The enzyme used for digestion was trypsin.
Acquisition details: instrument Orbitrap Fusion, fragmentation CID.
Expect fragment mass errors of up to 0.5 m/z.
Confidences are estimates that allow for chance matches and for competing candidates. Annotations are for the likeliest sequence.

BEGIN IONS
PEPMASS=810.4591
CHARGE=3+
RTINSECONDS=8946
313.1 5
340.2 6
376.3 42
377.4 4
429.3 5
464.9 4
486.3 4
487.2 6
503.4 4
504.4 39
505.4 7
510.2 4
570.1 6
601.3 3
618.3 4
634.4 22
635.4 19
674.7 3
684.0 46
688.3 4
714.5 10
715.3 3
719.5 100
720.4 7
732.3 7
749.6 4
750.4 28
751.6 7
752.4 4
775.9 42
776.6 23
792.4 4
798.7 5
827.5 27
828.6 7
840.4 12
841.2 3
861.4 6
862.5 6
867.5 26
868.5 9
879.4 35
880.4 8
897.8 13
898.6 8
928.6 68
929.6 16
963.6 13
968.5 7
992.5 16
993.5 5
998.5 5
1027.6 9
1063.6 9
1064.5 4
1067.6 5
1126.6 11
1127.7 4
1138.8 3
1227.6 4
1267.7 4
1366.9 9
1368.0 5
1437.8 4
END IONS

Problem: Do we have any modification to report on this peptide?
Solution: Modified: yes (a TMT 6/10/11-plex tag on the N-terminus and a TMT 6/10/11-plex tag on K17).

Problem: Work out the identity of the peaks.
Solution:
- 376.3: y1
- 504.4: y2
- 635.4: y3
- 750.4: y4
- 879.4: y5
- 992.5: y6
- 1063.6: y7
- 601.3: b3
- 714.5: b4
- 827.5: b5
- 928.6: b6
- 1138.8: b8
- 570.1: b8^2
- 1267.7: b9
- 634.4: b9^2
- 1366.9: b10
- 684.0: b10^2
- 1437.8: b11
- 719.5: b11^2
- 775.9: b12^2
- 840.4: b13^2
- 897.8: b14^2
- 963.6: b15^2
- 486.3: y2-18
- 618.3: y3-17
- 732.3: y4-18
- 861.4: y5-18
- 377.4: y1 13C
- 505.4: y2 13C
- 715.3: b4 13C
- 828.6: b5 13C
- 880.4: y5 13C
- 929.6: b6 13C
- 993.5: y6 13C
- 1064.5: y7 13C
- 1368.0: b10 13C

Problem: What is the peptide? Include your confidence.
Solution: (+229.16)-EEIILTPIEVAIEDMQK(+229.16) (confidence 0.99)

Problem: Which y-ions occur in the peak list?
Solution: y1, y2, y3, y4, y5, y6 and y7.

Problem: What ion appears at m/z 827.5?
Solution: The peak at m/z 827.5 is the ion b5, which here means the first 5 residues (EEIIL), charge 1+.

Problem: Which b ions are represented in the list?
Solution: b3, b4, b5, b6, b8, b9, b10, b11, b12, b13, b14 and b15.

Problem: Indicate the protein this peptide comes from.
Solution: Dedicator of cytokinesis protein 7 (DOCK7, Q96N67), residues 1986 to 2002.